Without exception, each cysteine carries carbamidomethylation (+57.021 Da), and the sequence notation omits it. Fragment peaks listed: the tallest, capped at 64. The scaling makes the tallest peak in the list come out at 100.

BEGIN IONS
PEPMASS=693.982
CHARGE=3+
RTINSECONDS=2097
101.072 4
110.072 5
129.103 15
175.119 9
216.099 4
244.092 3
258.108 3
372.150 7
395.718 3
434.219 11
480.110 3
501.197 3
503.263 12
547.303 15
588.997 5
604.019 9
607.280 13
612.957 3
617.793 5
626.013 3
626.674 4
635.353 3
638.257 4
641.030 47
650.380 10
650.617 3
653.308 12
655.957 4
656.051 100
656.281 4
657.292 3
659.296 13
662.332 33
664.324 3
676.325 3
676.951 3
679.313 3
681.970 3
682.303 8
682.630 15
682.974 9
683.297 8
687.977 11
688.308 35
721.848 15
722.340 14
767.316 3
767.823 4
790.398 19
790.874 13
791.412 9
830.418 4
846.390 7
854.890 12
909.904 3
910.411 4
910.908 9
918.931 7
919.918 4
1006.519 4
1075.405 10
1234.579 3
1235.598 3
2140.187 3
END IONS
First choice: NEQEHHAGGDSQKDIMQR (99%)
Modified residues: none
Elemental formula: C82H130N30O32S
Theoretical neutral mass: 2078.9188 Da
Intensity explained: 41%
From protein: N-acetylgalactosaminyltransferase 7 (GALNT7, Q86SF2)
Observed mass: 2078.924 Da
Order taken from the database: N1-E2, G8-D10, S11-Q12, M16-Q17
Labelled peaks: imm Q (101.072) | imm H (110.072) | y1 (175.119) | a2 (216.099) | b2 (244.092) | b3 (372.150) | y6²⁺ (395.718) | y3 (434.219) | b4 (501.197) | y8²⁺ (503.263) | y4 (547.303) | y16³⁺ (612.957) | y11²⁺ (617.793) | b5 (638.257) | y12²⁺ (653.308) | y5 (662.332) | p-H2O³⁺ (687.977) | p-NH3³⁺ (688.308) | y13²⁺ (721.848) | b14²⁺ (767.316) | b14²⁺ 13C (767.823) | y15-NH3²⁺ (846.390) | y15²⁺ (854.890) | y16-H2O²⁺ (909.904) | y16-NH3²⁺ (910.411) | y16-NH3²⁺ 13C (910.908) | y16²⁺ (918.931) | b10 (1075.405) | y11 (1234.579)

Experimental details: The sample was prepared from Homo sapiens. Sample details: strain: HCC1143; material: cells; extract: HLA class I bound peptides (immunoprecipitation); method: Q Exactive. Fragmentation was carried out by HCD.